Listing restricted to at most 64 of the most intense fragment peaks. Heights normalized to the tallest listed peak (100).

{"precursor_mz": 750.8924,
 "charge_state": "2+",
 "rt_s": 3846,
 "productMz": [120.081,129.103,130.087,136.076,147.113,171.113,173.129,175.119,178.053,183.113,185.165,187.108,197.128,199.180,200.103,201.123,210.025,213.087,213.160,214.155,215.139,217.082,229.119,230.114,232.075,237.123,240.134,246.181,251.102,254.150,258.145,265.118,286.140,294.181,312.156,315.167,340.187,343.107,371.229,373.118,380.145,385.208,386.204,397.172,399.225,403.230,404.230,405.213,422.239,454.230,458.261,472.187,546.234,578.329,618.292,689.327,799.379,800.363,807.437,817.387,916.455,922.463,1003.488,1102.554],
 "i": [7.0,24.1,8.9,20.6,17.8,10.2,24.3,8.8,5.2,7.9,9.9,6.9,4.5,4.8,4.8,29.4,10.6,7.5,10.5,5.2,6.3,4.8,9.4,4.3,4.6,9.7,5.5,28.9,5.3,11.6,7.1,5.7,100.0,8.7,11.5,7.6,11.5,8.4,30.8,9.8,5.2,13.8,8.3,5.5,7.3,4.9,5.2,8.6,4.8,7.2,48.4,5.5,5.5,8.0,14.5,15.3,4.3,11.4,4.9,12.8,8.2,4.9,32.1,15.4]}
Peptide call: LGDIVSVQAC(+57.02)PDVK 99%
PTMs: carbamidomethylation on C10
Formula: C64H109N17O22S
Monoisotopic mass: 1499.7654 Da
Precursor mass error: +3.2 ppm
Bond coverage: 11 of 13
Order not fixed by the main ion series: L1-G2, P11-D12
Interpreted peaks: 286.140 = b3, 458.261 = y4, 1003.488 = y9, 371.229 = a4, 201.123 = internal DI-CO, 246.181 = y2, 129.103 = y1-H2O, 147.113 = y1, 1102.554 = y10, 689.327 = y6, 618.292 = y5, 385.208 = internal GDIV, 817.387 = y7, 312.156 = internal PDV, 800.363 = y7-NH3, 213.160 = internal IV, 171.113 = b2, 185.165 = internal IV-CO, 373.118 = internal C(+57.02)PD, 229.119 = internal DI, 130.087 = y1-NH3, 386.204 = internal SVQA, 916.455 = y8, 315.167 = internal SVQ, 213.087 = internal PD, 399.225 = b4, 258.145 = a3, 187.108 = internal VS, 472.187 = internal C(+57.02)PDV, 200.103 = internal QA, 232.075 = internal AC(+57.02), 799.379 = y7-H2O

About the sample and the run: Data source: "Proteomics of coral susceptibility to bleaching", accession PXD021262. Recorded for this sample: organism: Montipora capitata; material: coral tissue and skeletal matrix. Proteins were digested with trypsin. For these measurements the instrument was Q Exactive and fragmentation was done by HCD.